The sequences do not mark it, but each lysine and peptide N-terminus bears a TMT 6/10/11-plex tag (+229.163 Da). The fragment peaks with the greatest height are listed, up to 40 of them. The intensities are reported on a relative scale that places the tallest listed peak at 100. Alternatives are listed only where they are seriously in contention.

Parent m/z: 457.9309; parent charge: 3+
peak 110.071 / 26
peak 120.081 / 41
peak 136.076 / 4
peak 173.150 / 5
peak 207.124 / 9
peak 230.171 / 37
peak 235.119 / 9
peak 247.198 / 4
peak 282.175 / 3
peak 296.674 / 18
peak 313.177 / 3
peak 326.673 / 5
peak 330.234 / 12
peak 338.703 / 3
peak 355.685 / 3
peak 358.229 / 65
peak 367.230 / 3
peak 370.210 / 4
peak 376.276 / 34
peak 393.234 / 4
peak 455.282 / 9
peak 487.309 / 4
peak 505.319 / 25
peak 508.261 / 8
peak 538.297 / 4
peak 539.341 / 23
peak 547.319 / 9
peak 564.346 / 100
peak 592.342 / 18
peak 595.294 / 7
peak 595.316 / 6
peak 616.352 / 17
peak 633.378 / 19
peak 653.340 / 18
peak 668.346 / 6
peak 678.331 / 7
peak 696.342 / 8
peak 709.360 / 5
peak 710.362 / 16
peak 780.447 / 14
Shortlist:
  QPHFQEK - secure
Mods: only the fixed ones; Observed mass: 1370.771 Da
Labelled peaks: 564.35 = a_3, 358.23 = b_1, 120.08 = F immonium, 230.17 = tag ion, 376.28 = y_1, 110.07 = H immonium, 505.32 = y_2, 633.38 = y_3, 592.34 = b_3, 296.67 = b_3^2, 616.35 = y_3-NH3, 780.45 = y_4, 330.23 = a_1, 455.28 = b_2, 235.12 = int. PH, 207.12 = int. PH-CO, 370.21 = b_4^2, 487.31 = y_2-H2O

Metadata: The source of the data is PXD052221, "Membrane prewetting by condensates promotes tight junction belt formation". The sample was sourced from Canis lupus familiaris. Recorded for this sample: strain: MDCK-II. Peptides were produced with trypsin as the protease. Spectrometer: Orbitrap Fusion Lumos.